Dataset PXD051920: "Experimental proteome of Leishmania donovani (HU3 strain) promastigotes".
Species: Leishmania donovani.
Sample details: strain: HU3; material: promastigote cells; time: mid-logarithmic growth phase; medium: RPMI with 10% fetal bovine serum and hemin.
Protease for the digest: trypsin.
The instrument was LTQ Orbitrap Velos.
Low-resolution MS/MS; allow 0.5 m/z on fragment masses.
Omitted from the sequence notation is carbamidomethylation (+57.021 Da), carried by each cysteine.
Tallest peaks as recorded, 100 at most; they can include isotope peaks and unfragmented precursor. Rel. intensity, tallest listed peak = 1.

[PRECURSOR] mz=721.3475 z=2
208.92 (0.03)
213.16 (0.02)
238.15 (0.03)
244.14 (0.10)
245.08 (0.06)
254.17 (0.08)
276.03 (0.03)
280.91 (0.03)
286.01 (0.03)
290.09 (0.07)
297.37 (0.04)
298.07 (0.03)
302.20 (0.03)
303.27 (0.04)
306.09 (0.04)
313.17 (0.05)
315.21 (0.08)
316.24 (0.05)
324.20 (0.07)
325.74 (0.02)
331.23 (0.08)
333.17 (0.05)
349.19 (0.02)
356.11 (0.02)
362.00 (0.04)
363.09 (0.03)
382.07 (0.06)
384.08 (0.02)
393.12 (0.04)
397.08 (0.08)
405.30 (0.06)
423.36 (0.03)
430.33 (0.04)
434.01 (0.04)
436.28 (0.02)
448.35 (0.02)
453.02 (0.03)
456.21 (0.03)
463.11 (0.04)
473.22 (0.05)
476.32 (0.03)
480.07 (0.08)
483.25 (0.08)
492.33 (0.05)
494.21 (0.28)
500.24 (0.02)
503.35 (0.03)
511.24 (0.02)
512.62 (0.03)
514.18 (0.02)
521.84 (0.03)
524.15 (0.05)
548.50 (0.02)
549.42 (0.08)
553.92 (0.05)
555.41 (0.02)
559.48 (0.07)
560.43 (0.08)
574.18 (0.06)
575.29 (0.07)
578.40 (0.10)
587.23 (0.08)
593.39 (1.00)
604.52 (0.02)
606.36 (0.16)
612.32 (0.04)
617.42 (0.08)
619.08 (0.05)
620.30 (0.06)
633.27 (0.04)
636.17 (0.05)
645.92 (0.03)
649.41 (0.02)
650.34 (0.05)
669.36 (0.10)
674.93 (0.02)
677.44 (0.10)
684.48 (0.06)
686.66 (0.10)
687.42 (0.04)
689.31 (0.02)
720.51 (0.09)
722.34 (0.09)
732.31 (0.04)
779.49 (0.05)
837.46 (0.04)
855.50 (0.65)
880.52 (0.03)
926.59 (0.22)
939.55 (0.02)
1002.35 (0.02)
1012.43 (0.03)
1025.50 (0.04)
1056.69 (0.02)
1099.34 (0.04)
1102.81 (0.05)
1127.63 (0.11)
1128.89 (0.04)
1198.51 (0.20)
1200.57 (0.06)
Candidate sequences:
- DAEAEAPAKEDAPK (99%)
Mods: none; Molecular formula: C60H96N16O25; Monoisotopic mass: 1440.6733 Da; Precursor error: +5.0 ppm; Bond coverage: 6 of 13; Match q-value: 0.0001; Neutral mass: 1440.680 Da; Order taken from the database: D1-E5, P7-A8, K9-E10, P13-K14
Identified fragments: {"244.14": "y2", "298.07": "b3-H2O", "315.21": "y3", "430.33": "y4", "587.23": "b6", "669.36": "y6-H2O", "687.42": "y6", "837.46": "y8-H2O", "855.50": "y8", "926.59": "y9", "1012.43": "b10", "1127.63": "b11", "1198.51": "b12"}